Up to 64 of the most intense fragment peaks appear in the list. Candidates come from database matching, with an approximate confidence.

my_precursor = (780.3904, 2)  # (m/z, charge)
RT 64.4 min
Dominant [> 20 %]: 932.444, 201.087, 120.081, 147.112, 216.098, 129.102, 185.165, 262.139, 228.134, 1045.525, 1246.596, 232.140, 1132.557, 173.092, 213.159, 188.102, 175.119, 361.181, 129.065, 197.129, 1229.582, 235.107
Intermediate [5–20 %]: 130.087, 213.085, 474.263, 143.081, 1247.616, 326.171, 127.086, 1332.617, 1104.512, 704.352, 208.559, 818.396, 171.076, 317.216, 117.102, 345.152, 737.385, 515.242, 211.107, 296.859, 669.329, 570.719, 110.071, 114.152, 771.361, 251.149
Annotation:
y1 +R 175.119
y2 +G 232.140
y3 +E 361.181
y4 +I 474.263
y6 +TE 704.352
y7 +N 818.396
y8 +N 932.444
y9 +L 1045.525
y10 +S 1132.557
y11 +N 1246.596
b2 +EA 201.087
b5 +LNS 515.242
y11-NH3 1229.582
a2 173.092
Top hit: EALNSLNNTEIEGR
How sure: very high
Chemical formula: C63H106N20O26
Error: +4.8 ppm
Bond coverage: 11 of 13
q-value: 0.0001
Source protein: Nucleolin (NCL, H0ZHN1)
Order not shown by the fragments: E1-A2, T9-E10

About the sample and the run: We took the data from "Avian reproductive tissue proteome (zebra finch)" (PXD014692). The biological source of the sample is Taeniopygia guttata. Recorded for this sample: run type: fraction series; extract: RIPA buffer protein extract, SDS-PAGE in-gel tryptic digest. Protease used: trypsin. Spectra from Q Exactive, fragmentation method HCD.